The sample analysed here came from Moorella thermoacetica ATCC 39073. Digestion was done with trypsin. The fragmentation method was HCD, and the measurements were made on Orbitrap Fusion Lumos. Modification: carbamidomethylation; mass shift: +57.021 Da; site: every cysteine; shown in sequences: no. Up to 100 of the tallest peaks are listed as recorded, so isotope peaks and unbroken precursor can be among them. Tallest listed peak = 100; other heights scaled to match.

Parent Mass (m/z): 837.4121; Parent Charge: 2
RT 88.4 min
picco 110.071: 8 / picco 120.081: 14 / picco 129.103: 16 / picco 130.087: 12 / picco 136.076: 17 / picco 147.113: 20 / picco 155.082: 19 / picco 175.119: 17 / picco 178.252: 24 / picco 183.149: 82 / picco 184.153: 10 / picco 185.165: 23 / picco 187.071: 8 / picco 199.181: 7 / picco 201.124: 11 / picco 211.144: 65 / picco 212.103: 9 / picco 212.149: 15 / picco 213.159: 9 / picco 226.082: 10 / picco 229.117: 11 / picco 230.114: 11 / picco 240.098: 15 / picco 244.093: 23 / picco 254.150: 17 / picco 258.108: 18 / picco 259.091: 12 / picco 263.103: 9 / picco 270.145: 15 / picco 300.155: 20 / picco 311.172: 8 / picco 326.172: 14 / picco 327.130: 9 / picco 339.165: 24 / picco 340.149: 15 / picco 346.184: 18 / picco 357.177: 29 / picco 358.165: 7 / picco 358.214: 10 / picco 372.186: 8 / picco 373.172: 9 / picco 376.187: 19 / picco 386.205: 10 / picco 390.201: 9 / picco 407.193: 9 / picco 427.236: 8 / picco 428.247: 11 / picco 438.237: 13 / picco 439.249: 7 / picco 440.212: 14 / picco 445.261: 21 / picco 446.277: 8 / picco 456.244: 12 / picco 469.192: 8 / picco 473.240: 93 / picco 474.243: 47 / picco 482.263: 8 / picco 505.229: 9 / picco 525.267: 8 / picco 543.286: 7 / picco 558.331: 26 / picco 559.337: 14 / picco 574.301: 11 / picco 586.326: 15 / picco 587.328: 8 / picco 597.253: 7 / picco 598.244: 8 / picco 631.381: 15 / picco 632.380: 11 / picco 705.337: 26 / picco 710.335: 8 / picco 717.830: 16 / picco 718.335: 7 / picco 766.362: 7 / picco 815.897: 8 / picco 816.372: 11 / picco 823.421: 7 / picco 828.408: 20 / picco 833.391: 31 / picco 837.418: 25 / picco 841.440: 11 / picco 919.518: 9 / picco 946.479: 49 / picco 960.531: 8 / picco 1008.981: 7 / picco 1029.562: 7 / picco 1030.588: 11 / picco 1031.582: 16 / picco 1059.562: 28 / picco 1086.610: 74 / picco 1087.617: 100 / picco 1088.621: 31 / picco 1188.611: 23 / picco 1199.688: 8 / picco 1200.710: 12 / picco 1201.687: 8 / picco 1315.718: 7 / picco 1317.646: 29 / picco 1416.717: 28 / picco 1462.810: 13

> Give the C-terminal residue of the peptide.
R = arginine.

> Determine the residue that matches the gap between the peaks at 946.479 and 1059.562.
It works out to 113.083, which fits leucine or isoleucine (L/I) (residue mass 113.084).

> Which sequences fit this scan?
1. QEVEELLQMEVGGGR, secure, 99%

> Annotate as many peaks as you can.
mz,ion
175.119,y1
346.184,y4
574.301,y6
705.337,y7
833.391,y8
946.479,y9
1059.562,y10
1188.611,y11
1317.646,y12
1416.717,y13
258.108,b2
357.177,b3
841.440,b7
816.372,y8-NH3
240.098,b2-H2O
339.165,b3-H2O
340.149,b3-NH3
469.192,b4-NH3
597.253,b5-H2O
598.244,b5-NH3
710.335,b6-H2O
823.421,b7-H2O
230.114,a2
828.408,prec-H2O 2+
837.418,prec 2+